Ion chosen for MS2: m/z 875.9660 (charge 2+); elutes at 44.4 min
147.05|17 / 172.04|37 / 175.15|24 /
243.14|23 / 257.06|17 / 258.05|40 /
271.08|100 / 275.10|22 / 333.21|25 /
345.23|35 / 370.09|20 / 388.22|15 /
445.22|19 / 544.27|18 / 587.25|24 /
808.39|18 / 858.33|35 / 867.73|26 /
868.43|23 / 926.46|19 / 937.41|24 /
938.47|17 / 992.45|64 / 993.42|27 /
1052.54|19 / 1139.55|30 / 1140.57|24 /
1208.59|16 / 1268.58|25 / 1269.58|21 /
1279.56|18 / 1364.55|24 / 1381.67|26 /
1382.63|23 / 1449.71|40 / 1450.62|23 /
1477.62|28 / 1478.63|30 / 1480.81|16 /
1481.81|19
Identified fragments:
- 147.05: y1
- 172.04: b2
- 243.14: a3
- 271.08: b3
- 333.21: y3
- 370.09: b4
- 808.39: y7
- 867.73: prec-NH3++
- 926.46: b9-NH3
- 937.41: y8
- 938.47: y8 M+1
- 1052.54: y9
- 1139.55: y10
- 1140.57: y10 M+1
- 1268.58: y11
- 1269.58: y11 M+1
- 1364.55: y12-NH3
- 1381.67: y12
- 1382.63: y12 M+1
- 1480.81: y13
Hits:
1. NGVVLESN(deam)EKYAISVK 95%
Modifications: deamidation on N8 | Cleavages seen: 10 of 15 | Organism: Homo sapiens

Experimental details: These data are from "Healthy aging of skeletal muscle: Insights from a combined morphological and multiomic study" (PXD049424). Biological source: Homo sapiens. Conditions of this sample: material: skeletal muscle biopsy; clinical group: healthy (no neuromuscular disorder); extract: whole tissue protein lysate, tryptic digest. Protease: trypsin. The instrument in this experiment was Orbitrap Fusion Lumos; ions were fragmented by HCD. Expect fragment mass errors of up to 0.5 m/z.